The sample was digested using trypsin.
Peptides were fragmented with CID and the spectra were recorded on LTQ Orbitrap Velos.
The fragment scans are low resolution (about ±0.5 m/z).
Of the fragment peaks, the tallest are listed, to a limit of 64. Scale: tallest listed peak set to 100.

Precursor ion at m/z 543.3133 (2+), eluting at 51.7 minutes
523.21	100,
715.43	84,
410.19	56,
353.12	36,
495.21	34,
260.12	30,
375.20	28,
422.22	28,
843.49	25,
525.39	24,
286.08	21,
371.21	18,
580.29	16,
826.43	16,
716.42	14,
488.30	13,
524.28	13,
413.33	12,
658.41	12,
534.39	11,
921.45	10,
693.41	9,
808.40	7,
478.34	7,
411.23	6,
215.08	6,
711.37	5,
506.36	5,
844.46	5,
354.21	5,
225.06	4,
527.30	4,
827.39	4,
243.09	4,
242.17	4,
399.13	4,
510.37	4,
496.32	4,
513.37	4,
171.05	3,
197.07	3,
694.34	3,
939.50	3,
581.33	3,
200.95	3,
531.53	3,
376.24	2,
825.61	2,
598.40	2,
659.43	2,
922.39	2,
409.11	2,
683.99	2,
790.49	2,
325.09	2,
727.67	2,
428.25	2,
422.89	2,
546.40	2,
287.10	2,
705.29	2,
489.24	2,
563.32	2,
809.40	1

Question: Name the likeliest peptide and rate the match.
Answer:
#1 ELQGLGLDIK (almost certain, 99%)

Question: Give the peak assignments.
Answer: [(215.08, "a2"), (225.06, "b2-H2O"), (242.17, "y2-H2O"), (243.09, "b2"), (260.12, "y2"), (353.12, "b3-H2O"), (371.21, "b3"), (375.20, "y3"), (376.24, "y3 13C"), (410.19, "b4-H2O"), (413.33, "y8-H2O++"), (422.22, "y8++"), (428.25, "b4"), (488.30, "y4"), (489.24, "y4 13C"), (513.37, "a5"), (523.21, "b5-H2O"), (527.30, "y5-H2O"), (534.39, "p-H2O++"), (580.29, "b6-H2O"), (598.40, "b6"), (658.41, "y6"), (659.43, "y6 13C"), (693.41, "b7-H2O"), (711.37, "b7"), (715.43, "y7"), (716.42, "y7 13C"), (808.40, "b8-H2O"), (826.43, "b8"), (827.39, "b8 13C"), (843.49, "y8"), (844.46, "y8 13C"), (921.45, "b9-H2O")]

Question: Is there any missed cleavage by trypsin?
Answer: It has none.